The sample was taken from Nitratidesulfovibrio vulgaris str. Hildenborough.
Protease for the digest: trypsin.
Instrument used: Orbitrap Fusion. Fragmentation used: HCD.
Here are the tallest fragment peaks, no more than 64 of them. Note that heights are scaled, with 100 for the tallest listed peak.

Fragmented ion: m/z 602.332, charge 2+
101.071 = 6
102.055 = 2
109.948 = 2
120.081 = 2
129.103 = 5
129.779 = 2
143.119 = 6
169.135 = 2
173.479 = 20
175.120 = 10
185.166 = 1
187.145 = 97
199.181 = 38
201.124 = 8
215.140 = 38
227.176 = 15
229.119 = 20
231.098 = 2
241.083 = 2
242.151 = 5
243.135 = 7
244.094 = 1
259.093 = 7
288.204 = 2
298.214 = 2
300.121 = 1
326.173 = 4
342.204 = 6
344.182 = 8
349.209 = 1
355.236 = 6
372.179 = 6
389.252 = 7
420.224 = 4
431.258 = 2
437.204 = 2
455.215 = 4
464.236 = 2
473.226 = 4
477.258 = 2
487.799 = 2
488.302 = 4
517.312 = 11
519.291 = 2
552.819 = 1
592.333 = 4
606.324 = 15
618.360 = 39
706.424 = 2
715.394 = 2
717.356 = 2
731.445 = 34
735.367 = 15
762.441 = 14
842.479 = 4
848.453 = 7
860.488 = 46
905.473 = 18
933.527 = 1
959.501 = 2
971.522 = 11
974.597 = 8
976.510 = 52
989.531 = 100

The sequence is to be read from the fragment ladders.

Precursor (2+) at m/z 602.332: neutral mass 1202.649 Da.

y ladder (C-terminus first), start = water + proton (19.018):
y1 175.120: +156.102 = R
y2 288.204: +113.084 = L/I
y3 389.252: +101.048 = T
y4 517.312: +128.060 = Q
y5 618.360: +101.048 = T
y6 731.445: +113.085 = L/I
y7 860.488: +129.043 = E
y8 989.531: +129.043 = E
Last y ion to MH+: 214.13 = a gap consistent with L/I + T

b ladder as read from the N-terminus, with a proton (1.007) as the base:
b2 215.140: +214.133 = a gap consistent with L/I + T
b3 344.182: +129.042 = E
b4 473.226: +129.044 = E

Putting the steps together: <214.133>EELTQTLR. This is not a full sequence. Each L may be isoleucine.

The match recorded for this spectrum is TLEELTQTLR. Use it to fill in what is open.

The gap of 214.133 is TL, calculated 214.132.
Its calculated mass is 1202.651 Da, and the precursor gives 1202.649.

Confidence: 0.99
Ions assigned: immonium Q = 101.071; immonium E = 102.055; y1 = 175.120; a2 = 187.145; b2 = 215.140; internal EE-28 = 231.098; internal EE-18 = 241.083; internal LE = 243.135; internal EE = 259.093; y2 = 288.204; b3-18 = 326.173; b3 = 344.182; internal LEE = 372.179; y3 = 389.252; b4-18 = 455.215; b4 = 473.226; y4 = 517.312; y5 = 618.360; y6 = 731.445; y7-18 = 842.479; y7 = 860.488; y8-18 = 971.522; y8 = 989.531